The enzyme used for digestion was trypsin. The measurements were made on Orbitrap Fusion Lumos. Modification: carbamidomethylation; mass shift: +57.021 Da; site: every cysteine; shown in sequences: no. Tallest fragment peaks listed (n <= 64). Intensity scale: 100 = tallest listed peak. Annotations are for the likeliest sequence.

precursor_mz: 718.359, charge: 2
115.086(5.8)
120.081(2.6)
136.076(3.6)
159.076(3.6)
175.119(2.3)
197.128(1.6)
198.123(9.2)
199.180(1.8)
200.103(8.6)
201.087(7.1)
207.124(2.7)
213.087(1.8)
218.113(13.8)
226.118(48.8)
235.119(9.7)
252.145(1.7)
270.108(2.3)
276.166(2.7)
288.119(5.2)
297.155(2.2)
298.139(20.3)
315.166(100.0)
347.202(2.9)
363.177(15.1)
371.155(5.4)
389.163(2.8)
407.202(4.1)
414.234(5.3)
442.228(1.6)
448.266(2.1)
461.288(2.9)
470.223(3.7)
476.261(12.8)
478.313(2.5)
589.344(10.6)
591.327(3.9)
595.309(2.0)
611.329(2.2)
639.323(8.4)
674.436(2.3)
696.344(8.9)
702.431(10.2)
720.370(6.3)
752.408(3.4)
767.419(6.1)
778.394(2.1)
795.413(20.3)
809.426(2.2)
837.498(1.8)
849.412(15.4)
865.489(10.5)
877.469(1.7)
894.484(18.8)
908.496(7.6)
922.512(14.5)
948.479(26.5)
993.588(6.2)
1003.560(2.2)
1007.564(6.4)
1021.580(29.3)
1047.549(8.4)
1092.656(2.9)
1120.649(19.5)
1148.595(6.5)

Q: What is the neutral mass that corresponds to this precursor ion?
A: It is 1434.703 Da, since (m/z − 1.00728) × 2 gives that value.

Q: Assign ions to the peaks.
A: y1 = 175.119, y2 = 276.166, y3 = 347.202, y5 = 591.327, y6 = 720.370, y7 = 849.412, y8 = 948.479, y9 = 1047.549, y10 = 1148.595, y11++ = 639.323, b2 = 159.076, b3 = 288.119, b4 = 389.163, b3-H2O = 270.108, b4-H2O = 371.155, b5-H2O = 470.223

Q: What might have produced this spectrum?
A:
* TGETVVEEMIATR (99%)

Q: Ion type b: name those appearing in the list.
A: b2, b3 and b4.

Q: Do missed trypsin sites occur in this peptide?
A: None.

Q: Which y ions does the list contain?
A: y1, y2, y3, y5, y6, y7, y8, y9, y10 and y11.